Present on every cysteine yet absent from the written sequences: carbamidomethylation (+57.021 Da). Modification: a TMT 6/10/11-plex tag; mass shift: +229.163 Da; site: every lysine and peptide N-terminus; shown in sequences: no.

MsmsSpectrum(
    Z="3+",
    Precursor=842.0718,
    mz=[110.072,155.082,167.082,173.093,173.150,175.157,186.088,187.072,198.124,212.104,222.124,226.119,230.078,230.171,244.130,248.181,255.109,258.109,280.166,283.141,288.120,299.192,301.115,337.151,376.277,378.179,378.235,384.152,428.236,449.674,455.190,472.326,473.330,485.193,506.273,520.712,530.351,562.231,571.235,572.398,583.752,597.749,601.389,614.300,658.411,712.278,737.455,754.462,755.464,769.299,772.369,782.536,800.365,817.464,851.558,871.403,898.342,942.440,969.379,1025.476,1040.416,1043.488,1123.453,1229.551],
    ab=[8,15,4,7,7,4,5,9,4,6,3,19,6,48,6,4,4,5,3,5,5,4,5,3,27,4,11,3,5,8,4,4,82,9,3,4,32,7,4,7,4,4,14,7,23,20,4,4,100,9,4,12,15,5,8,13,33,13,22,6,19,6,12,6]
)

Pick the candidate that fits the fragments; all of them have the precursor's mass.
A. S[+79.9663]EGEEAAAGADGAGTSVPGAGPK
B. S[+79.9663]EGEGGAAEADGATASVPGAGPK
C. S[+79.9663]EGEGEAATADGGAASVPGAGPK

Answer: C
Matches among the b and y ions: 8 for A, 9 for B and 12 for C.

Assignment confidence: 99%
Peak assignments:
m/z 155.082: internal-PG
m/z 173.093: internal-AT
m/z 186.088: internal-GGA
m/z 187.072: internal-EG
m/z 226.119: internal-PGA
m/z 230.078: internal-DGG
m/z 230.171: tag ion
m/z 244.130: internal-AAT
m/z 258.109: internal-GEA
m/z 283.141: internal-PGAG
m/z 288.120: internal-TAD
m/z 301.115: internal-ADGG
m/z 376.277: y(1)
m/z 378.235: y(6)²⁺
m/z 428.236: b(2)-H3PO4
m/z 473.330: y(2)
m/z 530.351: y(3)
m/z 601.389: y(4)
m/z 614.300: b(4)-H3PO4
m/z 658.411: y(5)
m/z 712.278: b(4)
m/z 755.464: y(6)
m/z 769.299: b(5)
m/z 800.365: b(6)-H3PO4
m/z 871.403: b(7)-H3PO4
m/z 898.342: b(6)
m/z 942.440: b(8)-H3PO4
m/z 969.379: b(7)
m/z 1040.416: b(8)
m/z 1043.488: b(9)-H3PO4
m/z 1123.453: b(9)-H2O
m/z 1229.551: b(11)-H3PO4